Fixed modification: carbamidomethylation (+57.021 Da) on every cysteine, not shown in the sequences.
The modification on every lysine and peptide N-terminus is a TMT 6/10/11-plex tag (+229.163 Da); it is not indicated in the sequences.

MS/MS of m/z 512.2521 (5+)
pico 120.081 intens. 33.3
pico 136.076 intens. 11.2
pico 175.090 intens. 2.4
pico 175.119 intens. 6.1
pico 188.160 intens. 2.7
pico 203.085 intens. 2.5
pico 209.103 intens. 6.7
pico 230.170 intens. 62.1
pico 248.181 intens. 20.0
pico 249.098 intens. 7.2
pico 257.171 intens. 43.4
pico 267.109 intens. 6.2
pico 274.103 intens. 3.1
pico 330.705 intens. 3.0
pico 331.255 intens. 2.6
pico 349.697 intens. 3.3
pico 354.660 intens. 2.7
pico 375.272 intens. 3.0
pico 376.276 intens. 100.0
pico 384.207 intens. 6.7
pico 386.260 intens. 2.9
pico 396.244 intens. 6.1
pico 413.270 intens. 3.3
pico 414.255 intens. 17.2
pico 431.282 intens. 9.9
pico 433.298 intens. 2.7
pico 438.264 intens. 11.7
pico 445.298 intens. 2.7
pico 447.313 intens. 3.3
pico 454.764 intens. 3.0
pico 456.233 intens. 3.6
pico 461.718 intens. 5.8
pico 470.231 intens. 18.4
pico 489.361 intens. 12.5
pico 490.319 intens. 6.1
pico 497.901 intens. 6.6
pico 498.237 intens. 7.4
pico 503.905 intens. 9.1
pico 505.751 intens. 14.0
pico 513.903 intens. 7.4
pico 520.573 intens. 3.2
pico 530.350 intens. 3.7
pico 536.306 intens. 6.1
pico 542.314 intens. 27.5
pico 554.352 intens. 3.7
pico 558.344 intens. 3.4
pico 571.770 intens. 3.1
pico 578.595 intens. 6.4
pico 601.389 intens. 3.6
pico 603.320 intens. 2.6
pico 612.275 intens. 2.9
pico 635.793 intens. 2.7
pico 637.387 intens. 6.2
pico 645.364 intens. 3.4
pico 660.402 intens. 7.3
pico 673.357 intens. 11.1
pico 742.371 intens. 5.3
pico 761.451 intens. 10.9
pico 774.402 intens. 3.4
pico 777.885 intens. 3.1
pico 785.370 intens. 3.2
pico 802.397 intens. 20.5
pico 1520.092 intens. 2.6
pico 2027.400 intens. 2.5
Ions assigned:
- 376.276: y1
- 257.171: y2²⁺
- 660.402: y3
- 330.705: y3²⁺
- 761.451: y4
- 454.764: y5²⁺
- 414.255: b2
- 542.314: b3
- 673.357: b4
- 802.397: b5
- 470.231: b6²⁺
- 505.751: b7²⁺
- 635.793: b9²⁺
- 396.244: b2-H2O
- 785.370: b5-NH3
- 461.718: b6-NH3²⁺
- 386.260: a2
- 645.364: a4
- 774.402: a5
- 175.090: int AM-CO
- 203.085: int AM
- 209.103: int HA
- 249.098: int EH-H2O
- 267.109: int EH
- 120.081: imm(F)
- 230.170: cleaved tag
Best hit: PSQMEHAMETMM(+15.99)FTFHK (45%) or PSQMEHAMETM(+15.99)MFTFHK (40%) or another sequence or form (15%)
Protein's organism: Homo sapiens

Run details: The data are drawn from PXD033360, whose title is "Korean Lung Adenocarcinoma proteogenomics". Species sampled: Homo sapiens. The sample: material: lung tissue; clinical group: never-smoker lung adenocarcinoma without EGFR or ALK alteration; extract: tryptic peptides, high-pH reversed-phase fraction, global proteome; fraction: 10. Proteins were cut into peptides with trypsin. Data were collected with HCD fragmentation on Q Exactive.